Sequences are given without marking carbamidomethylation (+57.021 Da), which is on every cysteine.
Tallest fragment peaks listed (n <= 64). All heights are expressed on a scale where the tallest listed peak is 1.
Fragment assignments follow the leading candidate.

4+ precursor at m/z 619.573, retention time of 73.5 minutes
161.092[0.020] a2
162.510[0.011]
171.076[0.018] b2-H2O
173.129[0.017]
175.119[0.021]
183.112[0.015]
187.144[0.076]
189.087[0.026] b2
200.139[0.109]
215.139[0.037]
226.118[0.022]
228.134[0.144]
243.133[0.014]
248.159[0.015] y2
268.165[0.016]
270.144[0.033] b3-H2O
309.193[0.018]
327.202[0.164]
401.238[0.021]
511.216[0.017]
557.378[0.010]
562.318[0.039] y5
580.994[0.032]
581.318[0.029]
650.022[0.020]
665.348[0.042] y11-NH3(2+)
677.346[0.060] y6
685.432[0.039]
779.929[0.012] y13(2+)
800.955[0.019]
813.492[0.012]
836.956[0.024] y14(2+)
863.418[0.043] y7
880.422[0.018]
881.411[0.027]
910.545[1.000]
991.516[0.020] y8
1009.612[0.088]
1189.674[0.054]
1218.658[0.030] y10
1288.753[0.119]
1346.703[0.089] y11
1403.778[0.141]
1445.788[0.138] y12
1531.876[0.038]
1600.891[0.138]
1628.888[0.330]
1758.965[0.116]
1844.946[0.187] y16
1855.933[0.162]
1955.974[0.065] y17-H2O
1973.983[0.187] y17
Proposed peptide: STVTLEGDNLVQVQKWDGKETK (confidence 0.99)
PTMs: none; Monoisotopic mass: 2474.2653 Da; Intensity explained: 25%; Cleavages seen: 13 of 21; Source protein: Fatty acid binding protein 7, brain, a (fabp7a, A0A6P6NXE5); Position in protein: 83-104; Order taken from the database: S1-T2, V3-L5, G7-D8, V13-Q14, G18-E20, T21-K22
Another precursor seems to contribute: NLVPQQALVVR (2+), giving y1 175.12, b2 228.13, b3 327.20, y5 557.38, y6 685.43, y7 813.49, y8 910.55, y9 1009.61

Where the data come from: Organism of origin: Carassius carassius. Sample details: material: brain; extract: phosphopeptides (TiO2 enrichment). enzyme=trypsin. The mass spectrometer was Q Exactive.